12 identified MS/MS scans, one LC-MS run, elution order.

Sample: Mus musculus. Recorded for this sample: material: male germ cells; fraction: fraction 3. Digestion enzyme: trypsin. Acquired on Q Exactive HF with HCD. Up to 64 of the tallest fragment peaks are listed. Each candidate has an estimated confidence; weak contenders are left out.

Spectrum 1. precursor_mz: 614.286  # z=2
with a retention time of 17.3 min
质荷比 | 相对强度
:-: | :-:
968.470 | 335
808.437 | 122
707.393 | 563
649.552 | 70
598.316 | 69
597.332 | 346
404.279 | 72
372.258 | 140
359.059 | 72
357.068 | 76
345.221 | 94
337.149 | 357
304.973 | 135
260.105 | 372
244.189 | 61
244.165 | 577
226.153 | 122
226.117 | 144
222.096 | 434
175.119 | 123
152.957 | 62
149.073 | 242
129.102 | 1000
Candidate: MQC[Carbamidomethyl]TPHQGLR, 0.99
Theoretical neutral mass: 1226.5648 Da | Matched intensity: 29%
What each peak is:
175.12: y1
260.11: b2
345.22: y3
707.39: y6
808.44: y7
968.47: y8

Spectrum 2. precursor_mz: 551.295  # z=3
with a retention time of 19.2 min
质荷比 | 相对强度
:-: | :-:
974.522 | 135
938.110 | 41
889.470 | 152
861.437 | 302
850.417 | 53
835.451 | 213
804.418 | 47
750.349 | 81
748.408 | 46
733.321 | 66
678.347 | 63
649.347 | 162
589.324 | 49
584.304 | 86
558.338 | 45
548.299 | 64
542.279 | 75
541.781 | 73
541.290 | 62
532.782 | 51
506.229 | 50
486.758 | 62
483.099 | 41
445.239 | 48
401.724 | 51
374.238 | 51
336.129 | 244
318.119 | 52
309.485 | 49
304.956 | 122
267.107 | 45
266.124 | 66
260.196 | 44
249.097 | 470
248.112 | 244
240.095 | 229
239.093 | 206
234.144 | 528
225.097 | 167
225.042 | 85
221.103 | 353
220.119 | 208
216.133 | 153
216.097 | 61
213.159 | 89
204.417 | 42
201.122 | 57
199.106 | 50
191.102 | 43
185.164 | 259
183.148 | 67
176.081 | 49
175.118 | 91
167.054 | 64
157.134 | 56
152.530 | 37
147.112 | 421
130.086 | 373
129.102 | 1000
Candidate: KVEPSHLGSQSQNLK, 0.99
Theoretical neutral mass: 1650.8689 Da | Matched intensity: 31%
What each peak is:
129.10: y1-H2O
130.09: y1-NH3
147.11: y1
260.20: y2
374.24: y3
541.29: b5
589.32: y5
678.35: b6
804.42: y7
861.44: y8
974.52: y9

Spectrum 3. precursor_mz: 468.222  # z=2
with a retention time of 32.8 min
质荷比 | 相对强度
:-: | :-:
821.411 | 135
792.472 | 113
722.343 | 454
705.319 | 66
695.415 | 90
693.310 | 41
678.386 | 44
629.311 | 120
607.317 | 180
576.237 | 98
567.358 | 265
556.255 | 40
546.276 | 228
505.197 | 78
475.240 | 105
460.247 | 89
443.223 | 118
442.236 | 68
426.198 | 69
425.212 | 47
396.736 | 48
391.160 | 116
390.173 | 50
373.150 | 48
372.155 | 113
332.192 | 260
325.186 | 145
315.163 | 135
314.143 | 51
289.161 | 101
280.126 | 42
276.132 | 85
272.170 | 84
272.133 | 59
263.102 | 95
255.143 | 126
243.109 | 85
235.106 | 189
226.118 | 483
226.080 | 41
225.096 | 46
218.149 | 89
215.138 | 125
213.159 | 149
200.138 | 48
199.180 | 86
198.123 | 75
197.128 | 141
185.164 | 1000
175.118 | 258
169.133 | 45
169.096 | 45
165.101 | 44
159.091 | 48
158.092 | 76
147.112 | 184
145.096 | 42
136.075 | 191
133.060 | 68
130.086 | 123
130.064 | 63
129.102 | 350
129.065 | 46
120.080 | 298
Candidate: ELM[Oxidation]AWNR, 0.90
Theoretical neutral mass: 934.4331 Da | Matched intensity: 15%
What each peak is:
158.09: y1-NH3
159.09: W immonium
175.12: y1
215.14: a2
272.13: y2-NH3
289.16: y2
372.16: b3-H2O
475.24: y3
546.28: y4
629.31: y5-CH4SO
693.31: y5

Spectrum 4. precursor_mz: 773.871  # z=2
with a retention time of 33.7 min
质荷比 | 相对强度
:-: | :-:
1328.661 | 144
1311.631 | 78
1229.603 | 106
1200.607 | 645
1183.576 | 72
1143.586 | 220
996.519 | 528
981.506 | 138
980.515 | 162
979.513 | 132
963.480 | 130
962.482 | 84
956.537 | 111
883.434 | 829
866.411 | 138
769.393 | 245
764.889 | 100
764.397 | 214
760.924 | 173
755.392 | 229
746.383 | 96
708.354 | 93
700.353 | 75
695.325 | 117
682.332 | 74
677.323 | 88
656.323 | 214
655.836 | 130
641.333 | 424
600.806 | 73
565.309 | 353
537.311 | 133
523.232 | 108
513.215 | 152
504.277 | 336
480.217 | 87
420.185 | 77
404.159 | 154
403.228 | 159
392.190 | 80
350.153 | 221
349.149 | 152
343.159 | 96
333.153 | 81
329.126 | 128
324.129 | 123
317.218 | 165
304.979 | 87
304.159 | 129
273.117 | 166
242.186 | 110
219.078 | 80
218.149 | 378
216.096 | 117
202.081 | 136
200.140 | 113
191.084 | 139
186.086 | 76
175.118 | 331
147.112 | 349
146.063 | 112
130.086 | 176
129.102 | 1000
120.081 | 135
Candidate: MSQGFINQHTVER, 0.99
Theoretical neutral mass: 1545.7358 Da | Matched intensity: 49%
What each peak is:
120.08: F immonium
175.12: y1
186.09: int. QG
191.08: a2
216.10: int. SQ
219.08: b2
273.12: int. SQG
304.16: y2
329.13: b3-H2O
333.15: int. QGF
403.23: y3
404.16: b4
420.19: int. SQGF
504.28: y4
600.81: y10++
641.33: y5
655.84: y11-H2O++
656.32: y11-NH3++
708.35: y12++
769.39: y6
866.41: y7-NH3
883.43: y7
996.52: y8
1143.59: y9
1183.58: y10-NH3
1200.61: y10
1311.63: y11-NH3
1328.66: y11

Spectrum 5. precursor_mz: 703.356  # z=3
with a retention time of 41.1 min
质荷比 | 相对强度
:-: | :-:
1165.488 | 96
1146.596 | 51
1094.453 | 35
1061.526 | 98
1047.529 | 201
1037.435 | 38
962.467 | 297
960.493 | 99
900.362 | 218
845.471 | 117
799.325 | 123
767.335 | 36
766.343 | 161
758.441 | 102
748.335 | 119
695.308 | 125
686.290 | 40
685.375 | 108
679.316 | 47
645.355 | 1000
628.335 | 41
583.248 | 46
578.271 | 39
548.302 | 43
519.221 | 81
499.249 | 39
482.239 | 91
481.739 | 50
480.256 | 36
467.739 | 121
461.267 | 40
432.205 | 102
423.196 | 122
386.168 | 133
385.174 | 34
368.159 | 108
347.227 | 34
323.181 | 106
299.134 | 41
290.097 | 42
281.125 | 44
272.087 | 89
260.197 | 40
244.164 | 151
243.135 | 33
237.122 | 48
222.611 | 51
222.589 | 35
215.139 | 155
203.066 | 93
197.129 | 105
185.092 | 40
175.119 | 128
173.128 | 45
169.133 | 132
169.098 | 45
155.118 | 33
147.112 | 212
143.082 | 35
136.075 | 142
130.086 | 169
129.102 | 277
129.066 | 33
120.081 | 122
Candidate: AGPSQHTSPVVSDSLPSNSLK, 0.99
Theoretical neutral mass: 2107.0546 Da | Matched intensity: 65%
What each peak is:
129.07: b2
129.10: y1-H2O
130.09: y1-NH3
147.11: y1
169.13: int. PV-CO
185.09: int. PS
197.13: int. PV
203.07: int. SD
260.20: y2
272.09: int. SDS-H2O
281.13: b6-NH3++
290.10: int. SDS
299.13: int. PSN
323.18: y6++
347.23: y3
386.17: int. PSNS
423.20: b5-H2O
432.21: b9++
461.27: y4
481.74: b10++
499.25: int. PSNSL
548.30: y5
578.27: b6
628.34: y6-NH3
645.36: y6
679.32: b7
748.34: b8-H2O
758.44: y7
766.34: b8
845.47: y8
960.49: y9
962.47: b10
1047.53: y10
1061.53: b11
1146.60: y11

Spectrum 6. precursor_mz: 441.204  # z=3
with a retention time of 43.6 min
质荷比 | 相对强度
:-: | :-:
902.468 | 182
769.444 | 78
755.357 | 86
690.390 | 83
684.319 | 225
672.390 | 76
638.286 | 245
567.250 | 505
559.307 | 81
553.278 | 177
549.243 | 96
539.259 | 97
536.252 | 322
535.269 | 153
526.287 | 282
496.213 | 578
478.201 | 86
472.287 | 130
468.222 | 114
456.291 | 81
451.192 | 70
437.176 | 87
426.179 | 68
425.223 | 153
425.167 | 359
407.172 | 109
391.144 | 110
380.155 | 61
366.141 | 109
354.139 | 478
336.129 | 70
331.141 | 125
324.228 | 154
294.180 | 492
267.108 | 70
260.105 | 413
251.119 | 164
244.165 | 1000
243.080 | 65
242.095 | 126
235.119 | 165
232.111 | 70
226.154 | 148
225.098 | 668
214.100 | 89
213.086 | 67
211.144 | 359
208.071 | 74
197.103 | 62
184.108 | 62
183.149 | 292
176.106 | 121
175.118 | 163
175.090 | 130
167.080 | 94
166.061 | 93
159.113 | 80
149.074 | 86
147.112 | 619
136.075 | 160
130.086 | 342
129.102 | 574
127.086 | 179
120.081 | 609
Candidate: SHEAAAAMQMFK, 0.99
Theoretical neutral mass: 1320.5955 Da | Matched intensity: 58%
What each peak is:
120.08: F immonium
129.10: y1-H2O
130.09: y1-NH3
147.11: y1
197.10: a2
225.10: b2
232.11: int. MQ-CO
260.11: int. MQ
267.11: int. HE
294.18: y2
331.14: int. AMQ
336.13: b3-H2O
354.14: b3
391.14: int. MQM
407.17: int. QMF
425.22: y3
468.22: a5
478.20: b5-H2O
496.21: b5
535.27: y4-H2O
536.25: y4-NH3
539.26: a6
549.24: b6-H2O
553.28: y4
567.25: b6
638.29: b7
684.32: y5
755.36: y6

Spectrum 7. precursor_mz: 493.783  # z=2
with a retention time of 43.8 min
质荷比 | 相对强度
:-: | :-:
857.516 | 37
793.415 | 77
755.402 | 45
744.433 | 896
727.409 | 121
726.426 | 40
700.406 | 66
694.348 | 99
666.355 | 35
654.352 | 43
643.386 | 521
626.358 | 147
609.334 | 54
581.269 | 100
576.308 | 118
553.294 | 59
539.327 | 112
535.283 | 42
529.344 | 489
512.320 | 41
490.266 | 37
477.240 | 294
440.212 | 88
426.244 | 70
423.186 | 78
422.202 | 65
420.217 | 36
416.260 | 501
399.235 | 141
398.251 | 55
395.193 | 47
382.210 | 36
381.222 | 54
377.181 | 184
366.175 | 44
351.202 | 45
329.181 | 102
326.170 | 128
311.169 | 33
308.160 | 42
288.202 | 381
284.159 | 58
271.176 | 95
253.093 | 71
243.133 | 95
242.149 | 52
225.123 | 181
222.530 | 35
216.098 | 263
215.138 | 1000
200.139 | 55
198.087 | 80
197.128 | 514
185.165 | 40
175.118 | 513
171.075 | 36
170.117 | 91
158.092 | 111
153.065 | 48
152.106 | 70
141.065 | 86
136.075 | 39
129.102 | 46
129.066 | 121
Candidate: ELTNLQLR, 0.99
Theoretical neutral mass: 985.5556 Da | Matched intensity: 61%
What each peak is:
158.09: y1-NH3
175.12: y1
215.14: a2
225.12: b2-H2O
242.15: int. LQ
243.13: b2
271.18: y2-NH3
288.20: y2
326.17: b3-H2O
398.25: y3-H2O
399.24: y3-NH3
416.26: y3
440.21: b4-H2O
512.32: y4-NH3
529.34: y4
553.29: b5-H2O
626.36: y5-NH3
643.39: y5
726.43: y6-H2O
727.41: y6-NH3
744.43: y6
857.52: y7
Likely interfering peptide: SQIHDIVLVGGSTR (3+), giving b2 216.10, b3 329.18, y4 420.22, y5 477.24, y6 576.31, b5 581.27, b6 694.35, b7 793.42

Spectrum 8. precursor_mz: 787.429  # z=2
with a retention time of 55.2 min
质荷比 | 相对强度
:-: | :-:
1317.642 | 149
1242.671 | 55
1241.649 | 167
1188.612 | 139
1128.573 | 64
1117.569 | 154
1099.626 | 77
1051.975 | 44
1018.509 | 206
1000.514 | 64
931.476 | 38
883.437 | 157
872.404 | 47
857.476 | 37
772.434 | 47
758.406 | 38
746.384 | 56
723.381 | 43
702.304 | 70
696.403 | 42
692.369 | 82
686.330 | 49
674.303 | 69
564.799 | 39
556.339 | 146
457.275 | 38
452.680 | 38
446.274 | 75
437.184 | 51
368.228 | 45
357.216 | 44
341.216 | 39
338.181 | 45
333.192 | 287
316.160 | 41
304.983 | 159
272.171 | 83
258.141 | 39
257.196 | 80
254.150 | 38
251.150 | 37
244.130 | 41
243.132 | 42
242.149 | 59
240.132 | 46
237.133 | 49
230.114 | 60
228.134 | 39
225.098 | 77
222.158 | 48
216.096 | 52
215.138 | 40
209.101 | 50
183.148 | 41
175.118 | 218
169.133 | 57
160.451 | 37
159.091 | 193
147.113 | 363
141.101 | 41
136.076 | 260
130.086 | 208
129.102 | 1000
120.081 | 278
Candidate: KKEAVSDLEQLWK, 0.99
Theoretical neutral mass: 1572.8512 Da | Matched intensity: 57%
What each peak is:
129.10: y1-H2O
130.09: y1-NH3
147.11: y1
159.09: W immonium
240.13: int. AVS-H2O
257.20: b2
258.14: int. AVS
316.16: y2-NH3
333.19: y2
368.23: b3-H2O
446.27: y3
457.28: b4
556.34: b5
564.80: b10++
686.33: y5-NH3
723.38: y12++
758.41: b7
931.48: y7
1000.51: b9
1018.51: y8
1117.57: y9
1128.57: b10
1188.61: y10
1241.65: b11
1317.64: y11

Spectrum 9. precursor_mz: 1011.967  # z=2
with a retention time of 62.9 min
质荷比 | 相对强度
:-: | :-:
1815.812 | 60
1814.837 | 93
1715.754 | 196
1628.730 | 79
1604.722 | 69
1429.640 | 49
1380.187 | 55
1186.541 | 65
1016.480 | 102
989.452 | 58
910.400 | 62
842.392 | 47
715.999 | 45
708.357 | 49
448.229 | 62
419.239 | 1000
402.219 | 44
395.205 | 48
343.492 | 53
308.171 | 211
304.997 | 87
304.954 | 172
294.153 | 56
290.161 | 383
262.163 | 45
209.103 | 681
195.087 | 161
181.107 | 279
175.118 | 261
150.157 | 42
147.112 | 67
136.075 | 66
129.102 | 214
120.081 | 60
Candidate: HAVSAQNEYISSMADPFR, 0.90
Theoretical neutral mass: 2021.9265 Da | Matched intensity: 73%
What each peak is:
120.08: F immonium
136.08: Y immonium
175.12: y1
181.11: a2
209.10: b2
290.16: b3-H2O
308.17: b3
395.21: b4
402.22: y3-NH3
419.24: y3
448.23: b5-H2O
910.40: y8
1186.54: y10
1429.64: y12
1628.73: y14
1715.75: y15
1814.84: y16

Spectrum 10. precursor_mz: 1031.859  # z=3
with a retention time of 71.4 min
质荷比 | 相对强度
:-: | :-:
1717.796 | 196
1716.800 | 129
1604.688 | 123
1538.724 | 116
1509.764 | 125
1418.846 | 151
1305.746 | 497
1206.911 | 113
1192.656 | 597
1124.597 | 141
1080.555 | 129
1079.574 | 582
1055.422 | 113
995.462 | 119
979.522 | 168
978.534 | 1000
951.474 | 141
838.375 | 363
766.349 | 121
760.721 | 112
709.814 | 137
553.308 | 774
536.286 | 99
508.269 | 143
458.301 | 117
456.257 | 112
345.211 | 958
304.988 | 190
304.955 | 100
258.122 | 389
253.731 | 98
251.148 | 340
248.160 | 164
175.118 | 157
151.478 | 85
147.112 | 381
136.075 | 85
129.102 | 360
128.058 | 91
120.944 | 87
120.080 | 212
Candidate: AWLHNSETDQENIHLLLTPQSLPPPSR, 0.90
Theoretical neutral mass: 3092.5679 Da | Matched intensity: 53%
What each peak is:
175.12: y1
251.15: int. LH
258.12: b2
456.26: y4
508.27: b4
536.29: y5-NH3
553.31: y5
838.38: b7
951.47: b16++
978.53: y9
1079.57: y10
1192.66: y11
1305.75: y12
1418.85: y13

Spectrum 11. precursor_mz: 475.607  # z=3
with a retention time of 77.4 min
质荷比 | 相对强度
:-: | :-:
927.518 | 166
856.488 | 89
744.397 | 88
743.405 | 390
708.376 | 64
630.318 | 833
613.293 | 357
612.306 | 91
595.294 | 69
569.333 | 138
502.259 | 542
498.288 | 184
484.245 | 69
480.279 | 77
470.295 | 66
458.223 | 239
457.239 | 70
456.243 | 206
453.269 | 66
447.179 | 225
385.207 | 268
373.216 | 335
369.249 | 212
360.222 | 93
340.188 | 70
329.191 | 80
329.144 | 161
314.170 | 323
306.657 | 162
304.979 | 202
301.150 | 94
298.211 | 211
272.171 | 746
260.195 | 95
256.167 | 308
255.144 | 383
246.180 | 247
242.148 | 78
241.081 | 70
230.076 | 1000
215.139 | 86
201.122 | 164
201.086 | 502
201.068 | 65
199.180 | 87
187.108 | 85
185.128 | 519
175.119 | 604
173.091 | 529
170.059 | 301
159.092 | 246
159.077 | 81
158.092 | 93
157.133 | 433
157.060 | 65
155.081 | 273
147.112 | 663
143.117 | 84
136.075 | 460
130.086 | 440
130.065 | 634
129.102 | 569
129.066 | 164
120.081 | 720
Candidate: AELALALLQETPR, 0.99
Theoretical neutral mass: 1423.8035 Da | Matched intensity: 51%
What each peak is:
157.13: int. LA-CO
158.09: y1-NH3
173.09: a2
175.12: y1
185.13: int. LA
201.09: b2
242.15: int. LQ
255.14: y2-NH3
256.17: int. ALA
272.17: y2
298.21: int. LAL
306.66: y5-H2O++
314.17: b3
369.25: int. LALA
373.22: y3
385.21: b4
470.30: a5
480.28: b5-H2O
484.25: y4-H2O
498.29: b5
502.26: y4
569.33: b6
612.31: y5-H2O
613.29: y5-NH3
630.32: y5
743.41: y6
856.49: y7
927.52: y8

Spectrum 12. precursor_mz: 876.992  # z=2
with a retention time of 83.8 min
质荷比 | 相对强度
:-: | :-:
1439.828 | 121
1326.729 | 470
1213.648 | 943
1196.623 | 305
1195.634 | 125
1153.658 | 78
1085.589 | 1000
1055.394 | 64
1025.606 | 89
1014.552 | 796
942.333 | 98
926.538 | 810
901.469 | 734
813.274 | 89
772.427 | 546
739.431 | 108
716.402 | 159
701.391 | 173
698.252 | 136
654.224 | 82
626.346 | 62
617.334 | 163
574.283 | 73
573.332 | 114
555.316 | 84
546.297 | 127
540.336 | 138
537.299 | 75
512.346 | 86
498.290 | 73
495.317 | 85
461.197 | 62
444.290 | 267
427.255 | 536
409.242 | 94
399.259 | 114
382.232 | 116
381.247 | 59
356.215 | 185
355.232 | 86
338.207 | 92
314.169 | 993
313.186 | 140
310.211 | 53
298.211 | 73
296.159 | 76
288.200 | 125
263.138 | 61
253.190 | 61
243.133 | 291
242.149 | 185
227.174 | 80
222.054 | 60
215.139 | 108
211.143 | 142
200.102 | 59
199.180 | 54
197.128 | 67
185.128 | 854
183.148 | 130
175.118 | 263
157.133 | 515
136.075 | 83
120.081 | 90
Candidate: ALELLQALEAQEGVLR, 0.99
Theoretical neutral mass: 1751.9781 Da | Matched intensity: 75%
What each peak is:
157.13: a2
175.12: y1
185.13: b2
199.18: int. LL-CO
200.10: int. QA
215.14: int. LE-CO
227.17: int. LL
242.15: int. LQ
243.13: int. LE
288.20: y2
296.16: b3-H2O
313.19: int. LQA
314.17: b3
338.21: int. LEL-H2O
355.23: int. LLQ
356.22: int. LEL
399.26: a4
409.24: b4-H2O
427.26: b4
444.29: y4
540.34: b5
573.33: y5
701.39: y6
739.43: b7
772.43: y7
901.47: y8
1014.55: y9
1085.59: y10
1195.63: y11-H2O
1196.62: y11-NH3
1213.65: y11
1326.73: y12